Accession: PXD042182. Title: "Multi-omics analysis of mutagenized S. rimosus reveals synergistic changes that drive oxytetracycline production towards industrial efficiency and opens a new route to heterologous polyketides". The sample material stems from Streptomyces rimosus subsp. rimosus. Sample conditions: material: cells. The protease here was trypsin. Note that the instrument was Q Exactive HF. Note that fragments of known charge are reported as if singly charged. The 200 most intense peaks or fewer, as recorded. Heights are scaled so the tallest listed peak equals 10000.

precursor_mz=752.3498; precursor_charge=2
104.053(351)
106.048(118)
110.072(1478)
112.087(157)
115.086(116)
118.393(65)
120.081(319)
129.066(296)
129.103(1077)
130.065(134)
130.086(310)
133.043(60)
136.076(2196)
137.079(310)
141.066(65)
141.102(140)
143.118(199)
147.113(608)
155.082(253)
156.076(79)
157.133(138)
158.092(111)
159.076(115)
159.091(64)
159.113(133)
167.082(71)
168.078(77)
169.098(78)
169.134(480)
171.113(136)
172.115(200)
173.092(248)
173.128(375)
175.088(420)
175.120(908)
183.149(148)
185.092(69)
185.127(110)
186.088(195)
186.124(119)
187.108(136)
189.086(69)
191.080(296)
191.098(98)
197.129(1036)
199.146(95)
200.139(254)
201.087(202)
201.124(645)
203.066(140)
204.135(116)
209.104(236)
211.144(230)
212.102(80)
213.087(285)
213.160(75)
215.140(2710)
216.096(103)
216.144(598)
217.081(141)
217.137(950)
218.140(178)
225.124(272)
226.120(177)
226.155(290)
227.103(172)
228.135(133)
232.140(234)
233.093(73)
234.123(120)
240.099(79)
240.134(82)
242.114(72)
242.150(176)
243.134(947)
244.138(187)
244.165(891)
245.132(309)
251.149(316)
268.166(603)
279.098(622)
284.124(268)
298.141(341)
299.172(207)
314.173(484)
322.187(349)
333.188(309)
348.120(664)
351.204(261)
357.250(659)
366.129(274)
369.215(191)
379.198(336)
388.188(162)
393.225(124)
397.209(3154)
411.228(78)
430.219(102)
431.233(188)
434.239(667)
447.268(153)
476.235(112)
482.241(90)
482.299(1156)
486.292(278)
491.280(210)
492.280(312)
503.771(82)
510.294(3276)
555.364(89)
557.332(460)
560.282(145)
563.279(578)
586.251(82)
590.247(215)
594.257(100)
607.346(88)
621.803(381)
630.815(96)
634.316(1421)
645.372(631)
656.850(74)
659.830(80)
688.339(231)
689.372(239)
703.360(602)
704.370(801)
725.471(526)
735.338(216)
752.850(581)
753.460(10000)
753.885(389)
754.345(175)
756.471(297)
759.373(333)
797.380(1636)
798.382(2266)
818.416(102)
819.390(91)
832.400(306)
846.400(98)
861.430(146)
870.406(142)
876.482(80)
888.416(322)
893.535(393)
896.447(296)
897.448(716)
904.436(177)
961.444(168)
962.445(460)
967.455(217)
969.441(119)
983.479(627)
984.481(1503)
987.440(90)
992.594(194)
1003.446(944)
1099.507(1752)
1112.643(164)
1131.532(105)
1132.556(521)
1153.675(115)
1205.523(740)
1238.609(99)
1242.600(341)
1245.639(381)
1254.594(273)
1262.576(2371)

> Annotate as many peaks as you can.
y1 at 175.120 | y3 at 333.188 | y4 at 434.239 | y5 at 563.279 | y6 at 634.316 | y7 at 797.380 | y8 at 896.447 | y9 at 983.479 | b2 at 243.134 | y1-17 at 158.092 | b2-18 at 225.124 | b3-18 at 388.188 | b5-18 at 590.247 | a2 at 215.140 | int(YDS-18) at 348.120 | int(YDS) at 366.129 | imm(R-17) at 112.087 | imm(Y) at 136.076 | imm(Y) iso1 at 137.079 | a2 iso1 at 216.144 | b2 iso1 at 244.138

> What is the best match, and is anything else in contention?
EIYDSVYAETGTR
Assignment confidence: 0.99

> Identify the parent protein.
Dimodular nonribosomal peptide synthase (dhbF14, A0ABY3ZFU4), residues 1020 to 1032.

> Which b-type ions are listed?
b2.

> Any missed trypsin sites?
It has none.

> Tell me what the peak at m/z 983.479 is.
m/z: 983.479 | Ion: y9 | Description: the last 9 residues (SVYAETGTR), charge 1+